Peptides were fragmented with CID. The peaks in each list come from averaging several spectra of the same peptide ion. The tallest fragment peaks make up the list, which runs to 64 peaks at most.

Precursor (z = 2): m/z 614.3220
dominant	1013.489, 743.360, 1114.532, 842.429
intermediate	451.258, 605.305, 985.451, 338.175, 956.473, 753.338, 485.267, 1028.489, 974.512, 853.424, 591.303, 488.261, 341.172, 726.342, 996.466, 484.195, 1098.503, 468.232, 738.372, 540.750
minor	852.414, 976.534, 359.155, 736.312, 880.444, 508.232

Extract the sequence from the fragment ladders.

Taking the precursor at m/z 614.3220 with its charge of 2+, we get a neutral mass of 1226.629 Da.

Reading the y ions from the C-terminus, with water plus a proton (19.018) as the start:
y2 338.175: +319.157 = possibly R + Y (order not shown)
y3 451.258: +113.083 = L/I
y5 743.360: +292.102 = possibly E + Y (order not shown)
y6 842.429: +99.069 = V
y7 956.473: +114.044 = N
y8 1013.489: +57.016 = G
y9 1114.532: +101.043 = T
Final y -> MH+: 113.10 = L/I

So far the sequence reads LTGNV[292.102]L[319.157], with masses in place of the unread parts. Each L may be isoleucine.

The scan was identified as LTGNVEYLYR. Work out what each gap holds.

Gap 292.102 -> EY (292.106)
Gap 319.157 -> YR (319.164)
Total: 1226.630 Da calculated, 1226.629 Da from the precursor.

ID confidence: near certain
Fragment ions:
338.175 → y2
451.258 → y3
468.232 → b5-NH3
485.267 → b5
605.305 → precursor-H2O(2+)
726.342 → y5-NH3
743.360 → y5
842.429 → y6
956.473 → y7
996.466 → y8-NH3
1013.489 → y8
1114.532 → y9